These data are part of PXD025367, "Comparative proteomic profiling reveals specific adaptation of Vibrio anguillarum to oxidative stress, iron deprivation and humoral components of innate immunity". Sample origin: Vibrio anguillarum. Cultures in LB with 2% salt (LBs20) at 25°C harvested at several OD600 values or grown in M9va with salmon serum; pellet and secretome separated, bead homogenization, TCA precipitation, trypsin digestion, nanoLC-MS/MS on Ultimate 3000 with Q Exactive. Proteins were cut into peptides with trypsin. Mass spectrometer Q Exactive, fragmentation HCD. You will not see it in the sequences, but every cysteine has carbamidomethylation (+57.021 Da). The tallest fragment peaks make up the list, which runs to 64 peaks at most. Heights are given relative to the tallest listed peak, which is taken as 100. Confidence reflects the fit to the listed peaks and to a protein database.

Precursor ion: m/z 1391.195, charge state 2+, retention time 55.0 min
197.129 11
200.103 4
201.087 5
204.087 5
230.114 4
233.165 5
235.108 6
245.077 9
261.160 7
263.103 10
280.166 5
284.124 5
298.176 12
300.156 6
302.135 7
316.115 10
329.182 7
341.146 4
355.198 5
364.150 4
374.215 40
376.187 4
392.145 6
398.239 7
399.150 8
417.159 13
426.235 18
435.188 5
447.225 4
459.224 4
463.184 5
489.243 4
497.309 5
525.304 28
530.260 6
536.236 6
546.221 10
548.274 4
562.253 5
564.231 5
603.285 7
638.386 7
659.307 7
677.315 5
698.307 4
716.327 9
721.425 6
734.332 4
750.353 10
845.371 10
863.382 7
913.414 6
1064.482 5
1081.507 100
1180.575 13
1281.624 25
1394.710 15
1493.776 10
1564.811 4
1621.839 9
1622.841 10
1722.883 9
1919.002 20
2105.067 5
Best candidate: TAEDFLGEPVTGAVITVPAYFNDAQR, probability 99%
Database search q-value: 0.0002
From protein: Chaperone protein DnaK (dnaK, A0AAW4BBY5)
Location: 125-150
Species: Vibrio anguillarum
Precursor neutral mass: 2780.375 Da
Residues whose order the peaks leave open: T1-E3, P9-V10, P18-A19, A24-R26
Identified fragments: {"int. PV": 197.129, "int. AQ": 200.103, "int. AE": 201.087, "int. TGA": 230.114, "int. FL-CO": 233.165, "int. AY": 235.108, "int. ED": 245.077, "int. FL": 261.160, "int. DF": 263.103, "int. PVT-H2O": 280.166, "b3-H2O": 284.124, "int. PVT": 298.176, "int. LGE": 300.156, "b3": 302.135, "int. AED": 316.115, "int. VTGA": 329.182, "int. PVTG": 355.198, "y3": 374.215, "int. DFL": 376.187, "int. EDF": 392.145, "b4-H2O": 399.150, "b4": 417.159, "int. PVTGA": 426.235, "int. FLGE": 447.225, "int. AEDF": 463.184, "y4": 489.243, "int. PVTGAV": 525.304, "a5": 536.236, "b5-H2O": 546.221, "b5": 564.231, "y5": 603.285, "b6-H2O": 659.307, "b6": 677.315, "b7-H2O": 716.327, "b7": 734.332, "y6": 750.353, "b8-H2O": 845.371, "b8": 863.382, "y7": 913.414, "y9-NH3": 1064.482, "y9": 1081.507, "y10": 1180.575, "y11": 1281.624, "y12": 1394.710, "y13": 1493.776, "y14": 1564.811, "y15": 1621.839, "y15 isotope": 1622.841, "y16": 1722.883, "y18": 1919.002, "y20": 2105.067}